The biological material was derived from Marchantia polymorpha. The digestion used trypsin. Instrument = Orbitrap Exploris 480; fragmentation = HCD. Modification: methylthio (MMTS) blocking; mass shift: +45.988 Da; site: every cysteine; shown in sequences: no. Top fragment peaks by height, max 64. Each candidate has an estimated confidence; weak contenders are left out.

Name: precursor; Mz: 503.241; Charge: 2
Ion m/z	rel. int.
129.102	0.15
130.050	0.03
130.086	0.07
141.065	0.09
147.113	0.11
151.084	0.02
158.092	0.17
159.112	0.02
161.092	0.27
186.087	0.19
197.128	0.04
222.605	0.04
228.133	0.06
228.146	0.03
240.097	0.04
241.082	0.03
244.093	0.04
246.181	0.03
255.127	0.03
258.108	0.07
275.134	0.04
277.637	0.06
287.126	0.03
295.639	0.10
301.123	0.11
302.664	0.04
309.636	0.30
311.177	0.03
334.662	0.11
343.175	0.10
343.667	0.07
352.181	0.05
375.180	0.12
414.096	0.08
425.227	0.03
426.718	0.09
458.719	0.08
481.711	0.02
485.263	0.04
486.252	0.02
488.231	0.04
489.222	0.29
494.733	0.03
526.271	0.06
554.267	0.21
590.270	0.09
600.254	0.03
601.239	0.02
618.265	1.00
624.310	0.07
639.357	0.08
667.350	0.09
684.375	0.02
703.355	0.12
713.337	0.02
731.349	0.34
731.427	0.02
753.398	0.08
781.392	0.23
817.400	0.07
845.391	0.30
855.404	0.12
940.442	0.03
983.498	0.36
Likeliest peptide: RAM[Oxidation]NEINAA - 0.99
PTMs: oxidation on M3 | Theoretical neutral mass: 1004.4709 Da | Matched intensity: 64% | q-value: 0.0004
Fragment assignments:
161.09  y2+
275.13  y3+
228.15  b2+
375.18  b3+
489.22  b4+
618.27  b5+
309.64  b5++
731.35  b6+
845.39  b7+
458.72  b8++
258.11  y3-NH3+
425.23  b4-CH4SO+
554.27  b5-CH4SO+
600.25  b5-H2O+
601.24  b5-NH3+
301.12  b5-NH3++
667.35  b6-CH4SO+
713.34  b6-H2O+
781.39  b7-CH4SO+
590.27  a5+
703.36  a6+
817.40  a7+
494.73  p-NH3++
158.09  internal NA-CO
186.09  internal NA
228.13  internal IN
244.09  internal NE